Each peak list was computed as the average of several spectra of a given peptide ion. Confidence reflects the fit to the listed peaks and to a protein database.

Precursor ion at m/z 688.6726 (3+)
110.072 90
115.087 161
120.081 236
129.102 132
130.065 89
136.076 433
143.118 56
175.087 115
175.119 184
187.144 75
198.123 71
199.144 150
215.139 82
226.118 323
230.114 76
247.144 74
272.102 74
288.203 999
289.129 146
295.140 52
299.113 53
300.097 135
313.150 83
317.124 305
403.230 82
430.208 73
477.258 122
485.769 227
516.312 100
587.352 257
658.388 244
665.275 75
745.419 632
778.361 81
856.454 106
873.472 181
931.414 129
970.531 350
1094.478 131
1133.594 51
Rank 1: N[+15.9949]WIDKEEYPQSAAIDLR
Confidence: very strong, 99%
Other contenders: none in contention
Modifications: oxidation on N1 | Chemical formula: C91H138N24O31 | Calculated mass: 2062.9960 Da | Backbone bonds with an ion: 12 of 16
Ions assigned:
imm Y: 136.076
y1: 175.119
int. PQ-CO: 198.123
int. PQ: 226.118
int. SAA: 230.114
y2: 288.203
a2: 289.129
int. PQS-H2O: 295.140
b2-H2O: 299.113
b2-NH3: 300.097
int. PQS: 313.150
b2: 317.124
y3: 403.230
b3: 430.208
y9-NH3^2+: 477.258
y9^2+: 485.769
y4: 516.312
y5: 587.352
y6: 658.388
y7: 745.419
y8-NH3: 856.454
y8: 873.472
b7: 931.414
y9: 970.531
b8: 1094.478
y10: 1133.594

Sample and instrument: Material from Escherichia coli was analysed. Fragmentation | HCD.